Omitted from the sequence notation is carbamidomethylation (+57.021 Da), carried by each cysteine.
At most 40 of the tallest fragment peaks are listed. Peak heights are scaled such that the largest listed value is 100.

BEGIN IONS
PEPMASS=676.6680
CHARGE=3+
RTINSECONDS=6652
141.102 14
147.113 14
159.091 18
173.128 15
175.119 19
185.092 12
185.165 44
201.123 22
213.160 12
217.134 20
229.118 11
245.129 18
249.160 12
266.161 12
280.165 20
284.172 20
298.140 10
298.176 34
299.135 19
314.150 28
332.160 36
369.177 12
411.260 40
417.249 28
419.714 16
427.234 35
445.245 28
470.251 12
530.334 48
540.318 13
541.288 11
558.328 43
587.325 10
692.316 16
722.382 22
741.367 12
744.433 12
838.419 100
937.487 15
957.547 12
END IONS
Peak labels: 147.113: y1; 159.091: immonium W; 185.165: a2; 213.160: b2; 266.161: y2-18; 284.172: y2; 298.140: internal PAE; 369.177: internal PAEA; 419.714: y7^2+; 470.251: y3; 541.288: y4; 692.316: internal PAEAWH; 741.367: y6; 838.419: y7; 937.487: y8
Ranking:
1. LVENEDFMLVPAEAWHK	firm
Modified residues: none | Formula: C93H138N22O27S | Mass error: -0.0 ppm | Source protein: ubiquitinyl hydrolase 1 (usp11, A0A8C4IGT3) | Protein's organism: Dicentrarchus labrax | Measured neutral mass: 2026.982 Da | Residues the ladder does not order: L1-V2, E3-L9, A12-E13

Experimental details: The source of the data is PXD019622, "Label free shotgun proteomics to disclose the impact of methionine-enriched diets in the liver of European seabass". The sample derives from Dicentrarchus labrax. Experimental condition: material: liver; time: 85 days of feeding. Digestion: trypsin. The experiment used Q Exactive as its mass spectrometer.